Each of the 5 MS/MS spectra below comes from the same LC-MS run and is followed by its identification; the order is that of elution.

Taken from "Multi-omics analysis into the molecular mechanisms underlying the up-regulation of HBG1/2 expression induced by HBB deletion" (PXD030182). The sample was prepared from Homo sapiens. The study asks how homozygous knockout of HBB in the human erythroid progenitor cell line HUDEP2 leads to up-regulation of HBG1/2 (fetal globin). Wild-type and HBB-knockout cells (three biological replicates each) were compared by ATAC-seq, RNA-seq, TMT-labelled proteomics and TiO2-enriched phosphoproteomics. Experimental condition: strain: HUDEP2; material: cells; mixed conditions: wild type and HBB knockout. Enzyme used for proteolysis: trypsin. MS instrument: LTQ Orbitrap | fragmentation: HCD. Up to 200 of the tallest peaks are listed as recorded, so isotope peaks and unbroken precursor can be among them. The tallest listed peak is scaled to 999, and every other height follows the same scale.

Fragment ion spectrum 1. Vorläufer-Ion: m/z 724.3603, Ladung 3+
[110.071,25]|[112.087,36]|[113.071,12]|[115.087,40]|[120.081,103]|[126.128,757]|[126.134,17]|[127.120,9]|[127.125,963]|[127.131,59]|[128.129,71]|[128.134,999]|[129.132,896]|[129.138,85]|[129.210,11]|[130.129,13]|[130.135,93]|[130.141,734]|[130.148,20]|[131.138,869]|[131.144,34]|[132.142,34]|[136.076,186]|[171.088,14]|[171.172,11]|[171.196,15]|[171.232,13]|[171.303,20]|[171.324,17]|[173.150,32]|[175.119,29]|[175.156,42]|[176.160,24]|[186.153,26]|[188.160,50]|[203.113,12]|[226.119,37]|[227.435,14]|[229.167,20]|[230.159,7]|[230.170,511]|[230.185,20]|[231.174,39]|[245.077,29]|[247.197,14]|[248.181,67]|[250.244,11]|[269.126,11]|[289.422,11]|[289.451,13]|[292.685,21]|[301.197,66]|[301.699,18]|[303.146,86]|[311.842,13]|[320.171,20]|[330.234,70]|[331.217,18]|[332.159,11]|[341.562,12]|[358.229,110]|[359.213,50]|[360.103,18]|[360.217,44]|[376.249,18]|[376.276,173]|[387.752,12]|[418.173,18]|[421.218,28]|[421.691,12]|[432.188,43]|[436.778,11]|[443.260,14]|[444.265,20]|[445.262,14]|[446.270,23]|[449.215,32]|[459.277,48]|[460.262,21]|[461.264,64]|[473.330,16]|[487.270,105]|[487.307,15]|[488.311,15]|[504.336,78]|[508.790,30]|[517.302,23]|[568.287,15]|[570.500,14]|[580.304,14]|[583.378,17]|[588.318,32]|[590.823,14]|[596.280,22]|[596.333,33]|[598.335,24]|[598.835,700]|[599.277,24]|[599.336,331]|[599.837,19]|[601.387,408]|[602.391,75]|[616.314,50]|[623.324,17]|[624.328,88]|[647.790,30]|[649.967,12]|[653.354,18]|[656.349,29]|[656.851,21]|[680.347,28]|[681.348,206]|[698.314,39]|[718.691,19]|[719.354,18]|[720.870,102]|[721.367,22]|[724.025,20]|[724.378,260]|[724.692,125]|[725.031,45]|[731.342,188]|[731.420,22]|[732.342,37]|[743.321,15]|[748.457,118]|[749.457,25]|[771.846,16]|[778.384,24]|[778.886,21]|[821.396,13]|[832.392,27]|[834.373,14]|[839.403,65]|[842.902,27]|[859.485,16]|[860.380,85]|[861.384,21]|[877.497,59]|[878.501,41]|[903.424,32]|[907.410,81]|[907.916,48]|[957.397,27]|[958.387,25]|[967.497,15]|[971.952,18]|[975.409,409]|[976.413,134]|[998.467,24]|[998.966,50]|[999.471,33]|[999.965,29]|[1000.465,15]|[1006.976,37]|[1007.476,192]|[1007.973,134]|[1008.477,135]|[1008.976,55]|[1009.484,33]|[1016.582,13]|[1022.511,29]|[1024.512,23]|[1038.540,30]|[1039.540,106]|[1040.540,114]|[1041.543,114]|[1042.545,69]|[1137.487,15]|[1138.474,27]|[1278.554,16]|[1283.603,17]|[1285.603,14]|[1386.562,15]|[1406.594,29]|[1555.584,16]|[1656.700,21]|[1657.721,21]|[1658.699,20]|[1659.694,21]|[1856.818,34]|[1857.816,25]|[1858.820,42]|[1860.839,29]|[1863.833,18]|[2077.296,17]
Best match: [TMT6plex]-QEEDEDYREFPQK[TMT6plex]
Confidence: 0.99
Competing matches: none close
Modifications: a TMT 6/10/11-plex tag on the N-terminus and a TMT 6/10/11-plex tag on K13; Theoretical neutral mass: 2170.0584 Da; Mass error: +0.3 ppm; Cleavages seen: 12 of 12
Ions assigned:
  376.28 y1 +K[TMT6plex]
  504.34 y2 +Q
  601.39 y3 +P
  301.20 y3^2+
  748.46 y4 +F
  877.50 y5 +E
  517.30 y6^2+ +R
  598.84 y7^2+ +Y
  656.35 y8^2+ +D
  720.87 y9^2+ +E
  778.38 y10^2+ +D
  842.90 y11^2+ +E
  358.23 b1 +[TMT6plex]-Q
  487.27 b2 +E
  616.31 b3 +E
  731.34 b4 +D
  860.38 b5 +E
  975.41 b6 +D
  1138.47 b7 +Y
  647.79 b8^2+ +R
  834.37 b11^2+ +EFP
  487.31 y2-NH3
  583.38 y3-H2O
  292.69 y3-NH3^2+
  859.49 y5-H2O
  1016.58 y6-NH3
  508.79 y6-NH3^2+
  957.40 b6-H2O
  958.39 b6-NH3
  1406.59 b9-NH3
  330.23 a1
  459.28 a2
  588.32 a3
  832.39 a5
  718.69 precursor-NH3^3+
  226.12 internal-PQ
  245.08 internal-ED
  320.17 internal-YR
  360.10 internal-DED
  449.22 internal-YRE
  596.28 internal-YREF
  112.09 Imm-R-NH3
  120.08 Imm-F
  136.08 Imm-Y
  230.17 tag ion
  126.13 reporter ion
  126.13 reporter ion
  127.12 reporter ion
  127.13 reporter ion
  127.13 reporter ion
  128.13 reporter ion
  128.13 reporter ion
  129.13 reporter ion
  129.14 reporter ion
  130.13 reporter ion
  130.14 reporter ion
  130.14 reporter ion
  130.15 reporter ion
  131.14 reporter ion
  131.14 reporter ion
  132.14 reporter ion isotope
  231.17 tag ion isotope
  301.70 y3^2+ isotope
  599.34 y7^2+ isotope
  599.84 y7^2+ 2nd isotope
  602.39 y3 isotope
  656.85 y8^2+ isotope
  721.37 y9^2+ isotope
  732.34 b4 isotope
  749.46 y4 isotope
  778.89 y10^2+ isotope
  861.38 b5 isotope
  878.50 y5 isotope
  976.41 b6 isotope

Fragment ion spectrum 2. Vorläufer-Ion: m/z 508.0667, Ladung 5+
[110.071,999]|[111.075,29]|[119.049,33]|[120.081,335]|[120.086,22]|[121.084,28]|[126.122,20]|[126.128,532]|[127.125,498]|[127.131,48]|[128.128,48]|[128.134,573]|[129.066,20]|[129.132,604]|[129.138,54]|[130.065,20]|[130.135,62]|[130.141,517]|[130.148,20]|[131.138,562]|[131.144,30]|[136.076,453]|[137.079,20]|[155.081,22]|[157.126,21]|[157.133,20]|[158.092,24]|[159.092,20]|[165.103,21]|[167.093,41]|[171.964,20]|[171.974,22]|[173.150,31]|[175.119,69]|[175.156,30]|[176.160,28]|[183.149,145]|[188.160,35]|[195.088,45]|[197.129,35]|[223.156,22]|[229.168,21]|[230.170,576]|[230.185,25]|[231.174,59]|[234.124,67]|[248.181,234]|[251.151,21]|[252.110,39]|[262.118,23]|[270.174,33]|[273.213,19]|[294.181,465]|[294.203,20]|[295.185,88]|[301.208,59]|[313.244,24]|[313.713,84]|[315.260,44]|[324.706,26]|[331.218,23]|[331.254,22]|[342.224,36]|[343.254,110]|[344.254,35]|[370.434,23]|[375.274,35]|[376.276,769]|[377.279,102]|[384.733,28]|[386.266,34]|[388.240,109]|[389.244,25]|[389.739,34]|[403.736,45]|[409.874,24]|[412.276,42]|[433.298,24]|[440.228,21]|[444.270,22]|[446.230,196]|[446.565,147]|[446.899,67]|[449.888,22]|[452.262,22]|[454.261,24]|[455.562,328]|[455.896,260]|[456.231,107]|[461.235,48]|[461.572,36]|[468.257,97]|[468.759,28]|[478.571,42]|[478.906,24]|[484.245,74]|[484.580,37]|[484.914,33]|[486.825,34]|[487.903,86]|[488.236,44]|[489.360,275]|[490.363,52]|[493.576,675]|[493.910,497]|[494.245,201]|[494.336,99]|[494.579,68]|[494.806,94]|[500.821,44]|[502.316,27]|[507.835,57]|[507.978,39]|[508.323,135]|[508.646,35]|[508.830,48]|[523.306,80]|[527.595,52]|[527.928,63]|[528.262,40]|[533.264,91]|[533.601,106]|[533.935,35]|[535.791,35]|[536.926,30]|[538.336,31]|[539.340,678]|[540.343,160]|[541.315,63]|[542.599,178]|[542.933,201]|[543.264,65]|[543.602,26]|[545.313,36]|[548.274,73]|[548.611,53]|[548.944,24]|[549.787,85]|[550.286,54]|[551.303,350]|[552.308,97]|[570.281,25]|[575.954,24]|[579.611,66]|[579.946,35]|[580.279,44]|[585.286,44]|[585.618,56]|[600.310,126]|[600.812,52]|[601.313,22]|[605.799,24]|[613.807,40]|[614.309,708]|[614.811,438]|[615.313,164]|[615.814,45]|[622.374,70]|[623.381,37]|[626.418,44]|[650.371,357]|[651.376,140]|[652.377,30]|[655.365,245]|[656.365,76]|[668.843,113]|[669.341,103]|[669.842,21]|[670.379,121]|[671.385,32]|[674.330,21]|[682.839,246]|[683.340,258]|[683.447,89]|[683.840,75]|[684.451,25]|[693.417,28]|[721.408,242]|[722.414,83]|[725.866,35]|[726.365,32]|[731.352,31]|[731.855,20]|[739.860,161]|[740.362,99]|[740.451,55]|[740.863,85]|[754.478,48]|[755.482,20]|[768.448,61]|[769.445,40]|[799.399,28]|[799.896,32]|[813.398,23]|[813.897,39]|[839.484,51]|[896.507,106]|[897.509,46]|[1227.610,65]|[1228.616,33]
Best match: [TMT6plex]-RPWHEYEHNFQIMYK[TMT6plex]
Confidence: 0.99
Competing matches: none close
Modifications: a TMT 6/10/11-plex tag on the N-terminus and a TMT 6/10/11-plex tag on K15; Theoretical neutral mass: 2535.2887 Da; Mass error: +3.3 ppm; Cleavages seen: 11 of 14
Ions assigned:
  376.28 y1 +K[TMT6plex]
  539.34 y2 +Y
  270.17 y2^2+
  670.38 y3 +M
  403.74 b4^2+
  468.26 b5^2+ +E
  549.79 b6^2+ +Y
  1227.61 b7 +E
  614.31 b7^2+
  409.87 b7^3+
  682.84 b8^2+ +H
  455.56 b8^3+
  739.86 b9^2+ +N
  493.58 b9^3+
  813.40 b10^2+ +F
  542.60 b10^3+
  585.29 b11^3+ +Q
  605.80 b7-NH3^2+
  674.33 b8-NH3^2+
  731.35 b9-NH3^2+
  234.12 internal-NF-CO
  252.11 internal-HN
  262.12 internal-NF
  110.07 Imm-H
  120.08 Imm-F
  136.08 Imm-Y
  159.09 Imm-W
  230.17 tag ion
  126.12 reporter ion
  126.13 reporter ion
  127.13 reporter ion
  127.13 reporter ion
  128.13 reporter ion
  128.13 reporter ion
  129.13 reporter ion
  129.14 reporter ion
  130.14 reporter ion
  130.14 reporter ion
  130.15 reporter ion
  131.14 reporter ion
  131.14 reporter ion
  111.08 Imm-H isotope
  121.08 Imm-F isotope
  137.08 Imm-Y isotope
  231.17 tag ion isotope
  377.28 y1 isotope
  455.90 b8^3+ isotope
  456.23 b8^3+ 2nd isotope
  468.76 b5^2+ isotope
  493.91 b9^3+ isotope
  494.25 b9^3+ 2nd isotope
  494.58 b9^3+ 3rd isotope
  540.34 y2 isotope
  542.93 b10^3+ isotope
  543.26 b10^3+ 2nd isotope
  543.60 b10^3+ 3rd isotope
  550.29 b6^2+ isotope
  585.62 b11^3+ isotope
  614.81 b7^2+ isotope
  615.31 b7^2+ 2nd isotope
  615.81 b7^2+ 3rd isotope
  671.39 y3 isotope
  683.34 b8^2+ isotope
  683.84 b8^2+ 2nd isotope
  731.86 b9-NH3^2+ isotope
  740.36 b9^2+ isotope
  740.86 b9^2+ 2nd isotope
  813.90 b10^2+ isotope
  1228.62 b7 isotope

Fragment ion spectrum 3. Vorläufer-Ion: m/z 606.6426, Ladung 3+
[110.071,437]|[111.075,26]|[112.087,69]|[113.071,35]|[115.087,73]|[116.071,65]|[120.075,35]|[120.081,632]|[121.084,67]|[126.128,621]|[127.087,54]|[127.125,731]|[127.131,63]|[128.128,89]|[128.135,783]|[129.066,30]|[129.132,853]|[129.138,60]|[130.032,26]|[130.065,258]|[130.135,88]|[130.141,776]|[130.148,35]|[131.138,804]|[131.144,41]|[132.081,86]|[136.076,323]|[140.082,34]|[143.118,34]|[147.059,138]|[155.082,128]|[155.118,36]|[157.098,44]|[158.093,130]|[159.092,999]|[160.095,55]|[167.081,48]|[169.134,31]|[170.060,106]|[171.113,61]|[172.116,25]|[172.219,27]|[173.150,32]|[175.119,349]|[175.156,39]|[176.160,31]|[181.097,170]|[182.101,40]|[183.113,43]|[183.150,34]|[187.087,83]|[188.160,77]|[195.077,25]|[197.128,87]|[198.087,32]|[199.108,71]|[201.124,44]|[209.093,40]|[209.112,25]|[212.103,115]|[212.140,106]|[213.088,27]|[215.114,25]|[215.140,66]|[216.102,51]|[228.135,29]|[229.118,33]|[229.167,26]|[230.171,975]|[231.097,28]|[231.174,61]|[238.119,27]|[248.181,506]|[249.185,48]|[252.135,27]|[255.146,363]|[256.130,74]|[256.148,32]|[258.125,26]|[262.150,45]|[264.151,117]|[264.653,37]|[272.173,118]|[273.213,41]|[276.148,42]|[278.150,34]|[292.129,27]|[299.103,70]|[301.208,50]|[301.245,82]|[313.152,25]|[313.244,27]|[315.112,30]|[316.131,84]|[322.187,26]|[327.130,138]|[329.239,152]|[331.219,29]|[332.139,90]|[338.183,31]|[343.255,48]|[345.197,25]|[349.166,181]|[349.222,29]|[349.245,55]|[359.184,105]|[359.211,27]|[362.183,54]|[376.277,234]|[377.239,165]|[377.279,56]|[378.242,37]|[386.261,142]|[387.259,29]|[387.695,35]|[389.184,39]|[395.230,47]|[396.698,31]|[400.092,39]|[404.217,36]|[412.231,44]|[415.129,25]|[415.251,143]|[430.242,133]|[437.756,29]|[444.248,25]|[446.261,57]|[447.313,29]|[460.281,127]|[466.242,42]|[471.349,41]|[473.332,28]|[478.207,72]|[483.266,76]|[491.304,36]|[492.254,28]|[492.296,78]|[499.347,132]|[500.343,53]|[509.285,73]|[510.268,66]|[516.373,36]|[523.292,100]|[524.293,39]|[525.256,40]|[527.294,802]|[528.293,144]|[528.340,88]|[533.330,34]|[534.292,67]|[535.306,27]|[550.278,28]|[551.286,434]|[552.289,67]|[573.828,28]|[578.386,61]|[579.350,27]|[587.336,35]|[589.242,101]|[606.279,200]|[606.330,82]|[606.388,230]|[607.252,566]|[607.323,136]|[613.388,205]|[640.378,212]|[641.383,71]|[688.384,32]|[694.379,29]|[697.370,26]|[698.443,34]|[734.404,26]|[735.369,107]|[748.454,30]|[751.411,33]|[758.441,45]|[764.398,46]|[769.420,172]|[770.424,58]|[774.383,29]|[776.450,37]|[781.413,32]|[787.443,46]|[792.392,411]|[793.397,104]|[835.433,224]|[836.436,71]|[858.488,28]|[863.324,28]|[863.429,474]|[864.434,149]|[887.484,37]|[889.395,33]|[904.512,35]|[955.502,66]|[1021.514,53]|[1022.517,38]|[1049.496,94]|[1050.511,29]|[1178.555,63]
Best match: [+229.1629]-FC[+71.0371]PSGAWELPGTPR
Confidence: 0.90
Competing matches: none close
Ions assigned:
  175.12 y1 +R
  272.17 y2 +P
  430.24 y4 +GT
  527.29 y5 +P
  264.15 y5^2+
  640.38 y6 +L
  769.42 y7 +E
  955.50 y8 +W
  377.24 b1 +[+229.1629]-F
  551.29 b2 +C[+71.0371]
  735.37 b4 +PS
  792.39 b5 +G
  863.43 b6 +A
  1178.56 b8 +WE
  158.09 y1-NH3
  255.15 y2-NH3
  412.23 y4-H2O
  509.29 y5-H2O
  510.27 y5-NH3
  751.41 y7-H2O
  774.38 b5-H2O
  349.25 a1
  523.29 a2
  764.40 a5
  835.43 a6
  127.09 internal-PG-CO
  129.07 internal-GA
  155.08 internal-PG
  171.11 internal-TP-CO
  181.10 internal-TP-H2O
  199.11 internal-TP
  238.12 internal-PGT-H2O
  256.13 internal-PGT
  258.13 internal-AW
  313.15 internal-PSGA
  316.13 internal-WE
  112.09 Imm-R-NH3
  120.08 Imm-F
  159.09 Imm-W
  230.17 tag ion
  126.13 reporter ion
  127.13 reporter ion
  127.13 reporter ion
  128.13 reporter ion
  128.14 reporter ion
  129.13 reporter ion
  129.14 reporter ion
  130.14 reporter ion
  130.14 reporter ion
  130.15 reporter ion
  131.14 reporter ion
  131.14 reporter ion
  121.08 Imm-F isotope
  160.10 Imm-W isotope
  182.10 internal-TP-H2O isotope
  231.17 tag ion isotope
  256.15 y2-NH3 isotope
  264.65 y5^2+ isotope
  378.24 b1 isotope
  524.29 a2 isotope
  528.29 y5 isotope
  552.29 b2 isotope
  641.38 y6 isotope
  770.42 y7 isotope
  793.40 b5 isotope
  836.44 a6 isotope
  864.43 b6 isotope

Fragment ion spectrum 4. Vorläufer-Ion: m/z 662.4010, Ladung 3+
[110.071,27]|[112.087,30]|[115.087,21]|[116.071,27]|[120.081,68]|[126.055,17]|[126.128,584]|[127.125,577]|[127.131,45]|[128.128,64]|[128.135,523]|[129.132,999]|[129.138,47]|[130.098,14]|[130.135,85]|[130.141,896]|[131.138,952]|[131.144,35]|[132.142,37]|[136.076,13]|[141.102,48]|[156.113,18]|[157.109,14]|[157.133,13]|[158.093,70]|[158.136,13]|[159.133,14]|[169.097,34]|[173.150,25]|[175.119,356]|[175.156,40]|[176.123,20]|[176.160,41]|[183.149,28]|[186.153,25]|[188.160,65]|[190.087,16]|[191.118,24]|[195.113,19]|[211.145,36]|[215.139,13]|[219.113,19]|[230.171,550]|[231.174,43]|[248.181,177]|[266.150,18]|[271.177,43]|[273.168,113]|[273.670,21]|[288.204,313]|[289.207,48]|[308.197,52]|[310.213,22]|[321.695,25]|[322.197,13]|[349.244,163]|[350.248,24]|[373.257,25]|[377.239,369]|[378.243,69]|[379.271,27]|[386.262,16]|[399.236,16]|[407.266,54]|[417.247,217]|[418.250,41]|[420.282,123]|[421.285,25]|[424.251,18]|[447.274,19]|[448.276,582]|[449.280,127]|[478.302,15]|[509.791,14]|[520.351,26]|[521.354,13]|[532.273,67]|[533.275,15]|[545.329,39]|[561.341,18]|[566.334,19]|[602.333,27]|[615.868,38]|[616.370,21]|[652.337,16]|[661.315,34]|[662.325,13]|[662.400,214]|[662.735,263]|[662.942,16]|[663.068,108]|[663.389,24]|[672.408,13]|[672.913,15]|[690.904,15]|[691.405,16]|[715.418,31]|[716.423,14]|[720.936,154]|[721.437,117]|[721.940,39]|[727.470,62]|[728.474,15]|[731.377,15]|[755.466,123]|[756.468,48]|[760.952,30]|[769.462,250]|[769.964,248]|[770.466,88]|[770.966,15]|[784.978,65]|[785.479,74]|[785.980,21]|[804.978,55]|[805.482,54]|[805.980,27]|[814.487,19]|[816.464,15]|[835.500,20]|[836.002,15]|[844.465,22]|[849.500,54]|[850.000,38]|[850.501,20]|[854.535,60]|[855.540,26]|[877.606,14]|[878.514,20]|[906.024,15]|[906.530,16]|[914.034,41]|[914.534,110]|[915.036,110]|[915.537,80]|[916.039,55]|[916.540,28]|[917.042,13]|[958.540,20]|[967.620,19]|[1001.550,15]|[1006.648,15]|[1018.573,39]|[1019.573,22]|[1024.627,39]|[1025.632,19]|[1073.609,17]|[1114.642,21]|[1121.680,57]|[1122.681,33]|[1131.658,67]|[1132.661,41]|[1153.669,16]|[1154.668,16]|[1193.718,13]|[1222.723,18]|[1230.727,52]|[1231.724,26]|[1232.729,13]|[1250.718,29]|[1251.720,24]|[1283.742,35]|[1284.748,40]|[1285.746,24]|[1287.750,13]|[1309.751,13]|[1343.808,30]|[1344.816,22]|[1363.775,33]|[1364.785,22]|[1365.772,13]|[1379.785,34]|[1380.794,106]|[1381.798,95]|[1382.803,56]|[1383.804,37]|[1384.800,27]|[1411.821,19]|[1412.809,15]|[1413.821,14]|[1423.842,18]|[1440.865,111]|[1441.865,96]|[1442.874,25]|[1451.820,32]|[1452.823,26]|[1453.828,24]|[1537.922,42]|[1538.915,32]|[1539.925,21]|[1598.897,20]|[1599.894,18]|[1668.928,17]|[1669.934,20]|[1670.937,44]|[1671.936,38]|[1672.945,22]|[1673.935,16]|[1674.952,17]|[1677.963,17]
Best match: [TMT6plex]-FAPPLVIK[TMT6plex]EDELR
Confidence: 0.99
Competing matches: none close
Modifications: a TMT 6/10/11-plex tag on the N-terminus and a TMT 6/10/11-plex tag on K8; Theoretical neutral mass: 1984.1763 Da; Mass error: +2.5 ppm; Cleavages seen: 11 of 12
Ions assigned:
  175.12 y1 +R
  288.20 y2 +L
  417.25 y3 +E
  532.27 y4 +D
  1018.57 y6 +K[TMT6plex]E
  509.79 y6^2+
  1131.66 y7 +I
  566.33 y7^2+
  1230.73 y8 +V
  615.87 y8^2+
  1343.81 y9 +L
  672.41 y9^2+
  1440.87 y10 +P
  720.94 y10^2+
  1537.92 y11 +P
  769.46 y11^2+
  804.98 y12^2+ +A
  377.24 b1 +[TMT6plex]-F
  448.28 b2 +A
  545.33 b3 +P
  755.47 b5 +PL
  854.54 b6 +V
  967.62 b7 +I
  727.47 b9^2+ +K[TMT6plex]E
  784.98 b10^2+ +D
  849.50 b11^2+ +E
  157.11 y1-H2O
  158.09 y1-NH3
  271.18 y2-NH3
  399.24 y3-H2O
  1001.55 y6-NH3
  1114.64 y7-NH3
  1423.84 y10-NH3
  760.95 y11-NH3^2+
  349.24 a1
  420.28 a2
  662.40 precursor^3+
  141.10 internal-AP-CO
  169.10 internal-AP
  183.15 internal-PL-CO
  195.11 internal-PP
  211.15 internal-PL
  266.15 internal-APP
  308.20 internal-PPL
  310.21 internal-PLV
  407.27 internal-PPLV
  520.35 internal-PPLVI
  602.33 internal-K[TMT6plex]ED
  715.42 internal-IK[TMT6plex]ED
  731.38 internal-K[TMT6plex]EDE
  877.61 internal-PPLVIK[TMT6plex]
  112.09 Imm-R-NH3
  120.08 Imm-F
  230.17 tag ion
  126.13 reporter ion
  127.13 reporter ion
  127.13 reporter ion
  128.13 reporter ion
  128.14 reporter ion
  129.13 reporter ion
  129.14 reporter ion
  130.14 reporter ion
  130.14 reporter ion
  131.14 reporter ion
  131.14 reporter ion
  132.14 reporter ion isotope
  176.12 y1 isotope
  231.17 tag ion isotope
  289.21 y2 isotope
  350.25 a1 isotope
  378.24 b1 isotope
  418.25 y3 isotope
  421.29 a2 isotope
  449.28 b2 isotope
  521.35 internal-PPLVI isotope
  533.28 y4 isotope
  616.37 y8^2+ isotope
  662.74 precursor^3+ isotope
  663.07 precursor^3+ 2nd isotope
  672.91 y9^2+ isotope
  716.42 internal-IK[TMT6plex]ED isotope
  721.44 y10^2+ isotope
  721.94 y10^2+ 2nd isotope
  756.47 b5 isotope
  769.96 y11^2+ isotope
  770.47 y11^2+ 2nd isotope
  770.97 y11^2+ 3rd isotope
  785.48 b10^2+ isotope
  785.98 b10^2+ 2nd isotope
  805.48 y12^2+ isotope
  805.98 y12^2+ 2nd isotope
  850.00 b11^2+ isotope
  850.50 b11^2+ 2nd isotope
  855.54 b6 isotope
  1019.57 y6 isotope
  1132.66 y7 isotope
  1231.72 y8 isotope
  1232.73 y8 2nd isotope
  1344.82 y9 isotope
  1441.87 y10 isotope
  1442.87 y10 2nd isotope
  1538.92 y11 isotope
  1539.93 y11 2nd isotope

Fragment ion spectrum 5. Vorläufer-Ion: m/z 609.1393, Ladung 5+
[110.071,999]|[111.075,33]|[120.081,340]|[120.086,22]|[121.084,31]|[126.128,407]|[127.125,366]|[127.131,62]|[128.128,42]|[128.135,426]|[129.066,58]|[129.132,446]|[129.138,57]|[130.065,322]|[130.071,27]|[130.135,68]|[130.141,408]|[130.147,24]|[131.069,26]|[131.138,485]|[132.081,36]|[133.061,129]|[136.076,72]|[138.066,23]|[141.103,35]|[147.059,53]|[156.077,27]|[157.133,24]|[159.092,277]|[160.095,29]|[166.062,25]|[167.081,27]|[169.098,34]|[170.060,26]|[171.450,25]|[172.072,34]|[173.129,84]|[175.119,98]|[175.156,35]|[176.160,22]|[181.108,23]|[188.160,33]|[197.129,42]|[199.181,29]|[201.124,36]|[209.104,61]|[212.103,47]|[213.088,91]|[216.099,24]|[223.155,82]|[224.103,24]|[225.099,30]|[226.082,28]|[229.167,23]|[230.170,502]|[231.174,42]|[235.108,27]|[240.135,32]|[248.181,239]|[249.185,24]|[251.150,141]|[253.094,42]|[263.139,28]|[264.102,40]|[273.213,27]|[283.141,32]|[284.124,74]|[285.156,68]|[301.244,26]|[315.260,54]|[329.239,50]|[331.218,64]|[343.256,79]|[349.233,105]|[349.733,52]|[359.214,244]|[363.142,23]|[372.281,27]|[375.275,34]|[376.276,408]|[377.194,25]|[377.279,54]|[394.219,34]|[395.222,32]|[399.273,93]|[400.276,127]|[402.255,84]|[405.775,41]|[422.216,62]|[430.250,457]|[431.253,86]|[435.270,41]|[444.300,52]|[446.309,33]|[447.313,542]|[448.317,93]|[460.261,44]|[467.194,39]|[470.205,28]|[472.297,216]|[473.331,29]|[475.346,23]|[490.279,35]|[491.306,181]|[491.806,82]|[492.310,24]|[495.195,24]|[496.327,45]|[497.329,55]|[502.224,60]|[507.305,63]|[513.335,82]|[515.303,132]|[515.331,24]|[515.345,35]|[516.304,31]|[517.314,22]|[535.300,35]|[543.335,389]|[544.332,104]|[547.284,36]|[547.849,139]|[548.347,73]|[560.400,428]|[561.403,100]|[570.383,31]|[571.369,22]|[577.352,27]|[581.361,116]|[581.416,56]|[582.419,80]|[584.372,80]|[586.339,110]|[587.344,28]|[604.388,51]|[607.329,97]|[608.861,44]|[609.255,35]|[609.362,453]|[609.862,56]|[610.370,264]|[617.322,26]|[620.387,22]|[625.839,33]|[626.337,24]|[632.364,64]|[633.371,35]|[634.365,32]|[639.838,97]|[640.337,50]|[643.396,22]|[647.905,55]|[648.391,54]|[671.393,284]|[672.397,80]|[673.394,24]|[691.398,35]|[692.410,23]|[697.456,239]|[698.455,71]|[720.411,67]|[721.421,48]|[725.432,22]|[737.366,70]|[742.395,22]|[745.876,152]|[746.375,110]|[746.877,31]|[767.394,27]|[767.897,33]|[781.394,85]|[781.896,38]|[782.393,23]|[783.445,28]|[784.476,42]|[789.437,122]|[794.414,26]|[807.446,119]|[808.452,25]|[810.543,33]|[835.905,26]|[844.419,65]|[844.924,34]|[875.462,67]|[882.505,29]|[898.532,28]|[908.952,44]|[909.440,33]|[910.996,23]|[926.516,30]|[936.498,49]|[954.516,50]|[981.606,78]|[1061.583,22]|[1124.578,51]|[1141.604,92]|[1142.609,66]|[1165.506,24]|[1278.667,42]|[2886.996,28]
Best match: [TMT6plex]-EALQINQDHPDAWSLIGNLHLAK[TMT6plex]
Confidence: 0.99
Competing matches: none close
Modifications: a TMT 6/10/11-plex tag on the N-terminus and a TMT 6/10/11-plex tag on K23; Theoretical neutral mass: 3040.6500 Da; Mass error: +3.3 ppm; Cleavages seen: 18 of 22
Ions assigned:
  376.28 y1 +K[TMT6plex]
  447.31 y2 +A
  560.40 y3 +L
  697.46 y4 +H
  349.23 y4^2+
  810.54 y5 +L
  405.78 y5^2+
  981.61 y7 +GN
  491.31 y7^2+
  547.85 y8^2+ +I
  604.39 y9^2+ +L
  647.91 y10^2+ +S
  882.51 y14^2+
  634.37 y15^3+ +H
  359.21 b1 +[TMT6plex]-E
  430.25 b2 +A
  543.34 b3 +L
  671.39 b4 +Q
  784.48 b5 +I
  1141.60 b8 +NQD
  1278.67 b9 +H
  639.84 b9^2+
  745.88 b11^2+ +PD
  781.39 b12^2+ +A
  1124.58 b8-NH3
  737.37 b11-NH3^2+
  908.95 b14-H2O^2+
  909.44 b14-NH3^2+
  331.22 a1
  402.26 a2
  515.35 a3
  643.40 a4
  172.07 internal-GN
  173.13 internal-SL-CO
  201.12 internal-SL
  213.09 internal-PD
  223.16 internal-LH-CO
  225.10 internal-DH-CO
  251.15 internal-LH
  253.09 internal-DH
  284.12 internal-PDA
  285.16 internal-IGN
  422.22 internal-GNLH
  435.27 internal-LHLA
  470.21 internal-PDAW
  495.20 internal-NQDH
  110.07 Imm-H
  159.09 Imm-W
  230.17 tag ion
  126.13 reporter ion
  127.13 reporter ion
  127.13 reporter ion
  128.13 reporter ion
  128.14 reporter ion
  129.13 reporter ion
  129.14 reporter ion
  130.14 reporter ion
  130.14 reporter ion
  130.15 reporter ion
  131.14 reporter ion
  111.08 Imm-H isotope
  160.10 Imm-W isotope
  231.17 tag ion isotope
  349.73 y4^2+ isotope
  377.28 y1 isotope
  431.25 b2 isotope
  448.32 y2 isotope
  491.81 y7^2+ isotope
  492.31 y7^2+ 2nd isotope
  548.35 y8^2+ isotope
  561.40 y3 isotope
  640.34 b9^2+ isotope
  672.40 b4 isotope
  698.46 y4 isotope
  746.38 b11^2+ isotope
  746.88 b11^2+ 2nd isotope
  781.90 b12^2+ isotope
  782.39 b12^2+ 2nd isotope
  1142.61 b8 isotope